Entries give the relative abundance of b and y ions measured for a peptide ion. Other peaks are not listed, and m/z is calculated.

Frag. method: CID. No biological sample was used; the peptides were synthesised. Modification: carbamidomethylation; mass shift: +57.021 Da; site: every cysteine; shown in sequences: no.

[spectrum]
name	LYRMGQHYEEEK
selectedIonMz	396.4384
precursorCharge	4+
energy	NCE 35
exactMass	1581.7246
Ion m/z, rel_int, label
147.113, 0.98, y1
203.103, 0.10, y3(2+)
217.132, 0.78, b3(2+)
276.155, 3.67, y2
277.155, 1.21, b2
282.652, 0.30, b4(2+)
296.150, 0.88, b7(3+)
311.163, 0.40, b5(2+)
321.479, 0.20, y7(3+)
340.486, 0.34, y8(3+)
349.156, 1.91, y5(2+)
375.192, 1.81, b6(2+)
384.166, 2.20, y9(3+)
405.198, 0.45, y3
417.685, 0.88, y6(2+)
433.256, 0.65, b3
436.200, 17.60, y10(3+)
436.533, 17.60, b10(3+)
443.721, 2.62, b7(2+)
479.547, 1.10, b11(3+)
481.714, 0.94, y7(2+)
490.554, 100.00, y11(3+)
510.225, 2.77, y8(2+)
525.253, 0.35, b8(2+)
534.241, 1.57, y4
564.296, 0.33, b4
575.745, 0.67, y9(2+)
589.774, 2.26, b9(2+)
621.318, 0.17, b5
653.796, 0.25, y10(2+)
654.296, 2.14, b10(2+)
697.304, 1.23, y5
718.817, 0.01, b11(2+)
735.328, 0.02, y11(2+)
749.376, 0.27, b6
834.363, 0.19, y6
886.435, 0.06, b7

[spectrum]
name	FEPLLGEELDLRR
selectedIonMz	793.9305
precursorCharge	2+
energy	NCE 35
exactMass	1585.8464
Ion m/z, rel_int, label
277.118, 1.73, b2
331.220, 0.30, y2
374.171, 1.34, b3
401.233, 0.48, y6(2+)
444.304, 17.05, y3
487.255, 1.46, b4
494.265, 1.22, y8(2+)
550.807, 4.85, y9(2+)
559.331, 1.25, y4
600.339, 3.31, b5
607.349, 1.03, y10(2+)
655.875, 100.00, y11(2+)
657.361, 4.06, b6
672.415, 3.05, y5
720.396, 0.83, y12(2+)
786.403, 2.61, b7
801.458, 1.63, y6
915.446, 3.72, b8
930.500, 1.22, y7
987.522, 4.35, y8
1028.530, 2.06, b9
1100.606, 1.94, y9
1143.557, 7.56, b10
1213.690, 0.30, y10
1256.641, 0.33, b11
1310.743, 1.07, y11
1412.742, 5.88, b12
1439.785, 0.37, y12

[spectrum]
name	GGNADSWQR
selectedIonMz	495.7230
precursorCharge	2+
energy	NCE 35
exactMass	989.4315
Ion m/z, rel_int, label
175.119, 21.62, y1
229.093, 11.38, b3
288.648, 1.55, y4(2+)
300.130, 35.28, b4
303.178, 14.20, y2
346.162, 2.33, y5(2+)
415.157, 18.85, b5
438.702, 44.68, y7(2+)
467.212, 53.27, y8(2+)
489.257, 27.08, y3
502.189, 0.64, b6
576.289, 37.82, y4
688.269, 51.37, b7
691.316, 100.00, y5
762.353, 18.82, y6
816.327, 11.48, b8
876.396, 2.13, y7
933.417, 0.51, y8

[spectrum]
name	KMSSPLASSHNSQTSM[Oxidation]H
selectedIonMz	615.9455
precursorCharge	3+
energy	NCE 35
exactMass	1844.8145
Ion m/z, rel_int, label
246.100, 0.15, y4(2+)
260.143, 2.12, b2
266.133, 0.29, b5(2+)
303.112, 1.66, y2
310.129, 0.52, y5(2+)
322.675, 0.23, b6(2+)
347.175, 1.72, b3
353.645, 0.66, y6(2+)
358.194, 0.70, b7(2+)
390.144, 4.07, y3
401.710, 0.96, b8(2+)
434.207, 5.74, b4
445.226, 1.06, b9(2+)
479.196, 4.93, y8(2+)
491.192, 4.90, y4
513.755, 10.99, b10(2+)
522.712, 7.30, y9(2+)
531.260, 2.54, b5
566.228, 4.08, y10(2+)
570.777, 17.68, b11(2+)
619.250, 0.63, y5
644.344, 3.81, b6
658.288, 2.31, y12(2+)
678.322, 5.32, b13(2+)
706.282, 24.87, y6
706.815, 24.87, y13(2+)
715.381, 3.78, b7
728.846, 4.86, b14(2+)
750.331, 12.23, y14(2+)
772.362, 5.48, b15(2+)
793.847, 55.08, y15(2+)
802.413, 6.17, b8
820.325, 11.15, y7
845.880, 20.18, b16(2+)
859.367, 100.00, y16(2+)
889.445, 4.46, b9
957.384, 3.22, y8
1026.504, 1.74, b10
1044.416, 1.71, y9
1131.448, 1.71, y10
1140.547, 0.37, b11
1202.485, 1.25, y11
1227.579, 0.59, b12
1315.570, 0.18, y12
1355.637, 0.41, b13
1412.622, 0.11, y13

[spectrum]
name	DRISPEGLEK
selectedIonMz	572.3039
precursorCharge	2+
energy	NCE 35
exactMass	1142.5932
Ion m/z, rel_int, label
272.135, 2.55, b2
276.155, 3.95, y2
285.156, 0.16, b5(2+)
288.155, 0.14, y5(2+)
378.188, 1.46, b7(2+)
380.198, 0.08, y7(2+)
385.219, 1.17, b3
389.239, 1.07, y3
434.730, 1.86, b8(2+)
436.740, 0.24, y8(2+)
446.261, 14.77, y4
472.251, 5.35, b4
499.251, 1.60, b9(2+)
514.790, 100.00, y9(2+)
569.304, 0.01, b5
575.304, 0.12, y5
672.356, 6.45, y6
698.347, 16.08, b6
755.368, 8.17, b7
759.388, 4.70, y7
868.452, 20.83, b8
872.472, 6.56, y8
997.495, 26.81, b9
1028.573, 0.14, y9

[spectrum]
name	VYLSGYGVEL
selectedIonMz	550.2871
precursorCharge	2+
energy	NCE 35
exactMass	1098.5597
Ion m/z, rel_int, label
261.145, 22.82, y2
263.139, 11.36, b2
360.213, 3.82, y3
376.223, 61.52, b3
417.234, 55.55, y4
463.255, 76.48, b4
520.277, 14.87, b5
580.298, 7.43, y5
637.319, 25.54, y6
683.340, 68.34, b6
724.351, 51.06, y7
740.361, 5.37, b7
837.435, 45.98, y8
839.430, 61.47, b8
968.472, 100.00, b9
1000.499, 2.50, y9